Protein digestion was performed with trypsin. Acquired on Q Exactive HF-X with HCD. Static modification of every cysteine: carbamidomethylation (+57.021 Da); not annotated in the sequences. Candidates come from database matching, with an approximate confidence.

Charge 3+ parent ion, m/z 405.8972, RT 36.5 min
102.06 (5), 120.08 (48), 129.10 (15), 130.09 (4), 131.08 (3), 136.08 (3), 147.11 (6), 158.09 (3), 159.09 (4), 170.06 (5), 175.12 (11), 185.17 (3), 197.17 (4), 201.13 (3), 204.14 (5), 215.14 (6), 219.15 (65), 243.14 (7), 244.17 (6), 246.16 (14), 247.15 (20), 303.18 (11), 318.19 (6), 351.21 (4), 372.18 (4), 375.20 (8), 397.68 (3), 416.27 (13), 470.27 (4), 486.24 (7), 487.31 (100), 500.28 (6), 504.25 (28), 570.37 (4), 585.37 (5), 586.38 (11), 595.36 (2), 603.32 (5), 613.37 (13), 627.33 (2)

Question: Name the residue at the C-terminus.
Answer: It is arginine (R).

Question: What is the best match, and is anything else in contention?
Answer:
1. KIEELVEEAR (0.99)

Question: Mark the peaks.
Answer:
- 504.25: y4+
- 246.16: y2+
- 613.37: b5+
- 175.12: y1+
- 375.20: y3+
- 486.24: y4-H2O+
- 500.28: b4+
- 603.32: y5+
- 585.37: a5+
- 102.06: E immonium
- 372.18: internal IEE
- 158.09: y1-NH3+
- 595.36: b5-H2O+

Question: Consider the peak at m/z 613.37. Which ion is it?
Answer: The ion observed at m/z 613.37 is b5+. It represents the first 5 residues (KIEEL), charge 1+.

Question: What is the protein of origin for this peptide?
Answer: TIGR00282 family metallophosphoesterase (MX635_06760, A0AAW8RAV4, Carnobacterium divergens), residues 131 to 140 (shared; other genes: 1).

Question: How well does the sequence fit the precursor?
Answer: The calculated m/z equals 405.8908; accordingly, the error equals +15.7 ppm.